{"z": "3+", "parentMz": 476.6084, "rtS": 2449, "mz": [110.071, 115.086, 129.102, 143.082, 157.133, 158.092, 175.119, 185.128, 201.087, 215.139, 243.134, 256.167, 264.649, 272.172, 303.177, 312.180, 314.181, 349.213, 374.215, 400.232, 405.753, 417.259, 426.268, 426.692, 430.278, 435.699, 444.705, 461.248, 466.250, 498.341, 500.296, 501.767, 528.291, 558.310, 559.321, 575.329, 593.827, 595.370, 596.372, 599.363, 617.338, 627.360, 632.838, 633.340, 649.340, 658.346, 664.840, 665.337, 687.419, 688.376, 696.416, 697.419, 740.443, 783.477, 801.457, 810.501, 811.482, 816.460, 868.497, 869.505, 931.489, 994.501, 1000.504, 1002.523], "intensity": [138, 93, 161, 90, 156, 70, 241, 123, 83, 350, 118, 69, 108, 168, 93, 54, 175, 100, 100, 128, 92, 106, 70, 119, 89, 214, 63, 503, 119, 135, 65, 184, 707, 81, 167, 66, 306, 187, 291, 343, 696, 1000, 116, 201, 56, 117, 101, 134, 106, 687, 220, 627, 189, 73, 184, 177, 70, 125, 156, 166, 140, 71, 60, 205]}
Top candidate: RTAAQVLAGVSAGAR
Reliability: confident, 99%
Modified residues: none | Theoretical neutral mass: 1426.8005 Da | Share of listed intensity explained: 50% | Bond coverage: 10 of 14 | Order taken from the database: R1-A4, G13-A14
Matched peaks:
* 115.09 = internal AA-CO
* 143.08 = internal AA
* 157.13 = internal LA-CO
* 158.09 = y1-NH3
* 175.12 = y1
* 185.13 = internal LA
* 264.65 = b5++
* 303.18 = y3
* 314.18 = b6++
* 374.22 = y4
* 400.23 = b4
* 461.25 = y5
* 500.30 = a5
* 528.29 = b5
* 599.36 = a6
* 617.34 = y7
* 627.36 = b6
* 688.38 = y8
* 740.44 = b7
* 801.46 = y9
* 811.48 = b8
* 868.50 = b9
* 869.51 = b9 isotope

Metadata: In terms of species, the sample is from Toxoplasma gondii ME49. The sample: strain: ME49; extract: in-gel tryptic digest. The enzyme used for digestion was trypsin. Instrument | Orbitrap Eclipse.